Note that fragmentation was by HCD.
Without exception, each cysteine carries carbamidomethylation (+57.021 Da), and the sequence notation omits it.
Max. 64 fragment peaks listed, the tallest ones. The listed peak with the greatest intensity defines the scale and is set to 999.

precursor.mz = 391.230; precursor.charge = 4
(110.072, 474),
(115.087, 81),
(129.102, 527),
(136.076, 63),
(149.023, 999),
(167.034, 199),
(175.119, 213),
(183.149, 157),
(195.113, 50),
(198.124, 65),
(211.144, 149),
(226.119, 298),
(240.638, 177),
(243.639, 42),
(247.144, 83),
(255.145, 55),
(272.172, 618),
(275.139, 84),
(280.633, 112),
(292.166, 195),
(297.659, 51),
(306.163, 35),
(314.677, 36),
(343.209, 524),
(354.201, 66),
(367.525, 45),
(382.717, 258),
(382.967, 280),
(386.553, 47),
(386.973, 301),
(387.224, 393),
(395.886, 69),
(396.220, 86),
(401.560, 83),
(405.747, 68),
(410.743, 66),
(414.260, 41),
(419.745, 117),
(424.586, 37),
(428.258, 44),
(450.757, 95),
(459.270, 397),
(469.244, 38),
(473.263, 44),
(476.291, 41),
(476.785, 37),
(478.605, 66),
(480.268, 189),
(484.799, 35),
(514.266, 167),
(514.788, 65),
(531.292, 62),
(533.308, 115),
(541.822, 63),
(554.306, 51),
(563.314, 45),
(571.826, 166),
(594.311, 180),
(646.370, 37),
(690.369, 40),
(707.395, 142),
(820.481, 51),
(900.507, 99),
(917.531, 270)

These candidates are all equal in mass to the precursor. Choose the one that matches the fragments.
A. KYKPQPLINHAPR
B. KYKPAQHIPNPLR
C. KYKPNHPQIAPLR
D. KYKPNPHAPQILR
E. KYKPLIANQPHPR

KYKPQPLINHAPR, candidate A.

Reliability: confident
Annotation:
272.172,y2
343.209,y3
110.072,immonium H
459.270,y8 2+
387.224,prec-NH3 4+ iso1
386.973,prec-NH3 4+
226.119,int PQ
917.531,y8
175.119,y1
292.166,b2
480.268,y4
594.311,y5
240.638,y4 2+
571.826,y10 2+
183.149,int PL-CO
211.144,int PL
707.395,y6
419.745,b7-NH3 2+
533.308,b9-NH3 2+
900.507,y8-NH3
450.757,y8-NH3 2+
275.139,b2-NH3
478.605,y12 3+
410.743,y7 2+
354.201,y6 2+
514.788,y9-NH3 2+
198.124,int PQ-CO
136.076,immonium Y
541.822,b9 2+
255.145,y2-NH3
820.481,y7
297.659,y5 2+
563.314,y10-NH3 2+
428.258,b7 2+
476.291,b8-NH3 2+
690.369,y6-NH3
646.370,int PLINHA
314.677,b5-NH3 2+
484.799,b8 2+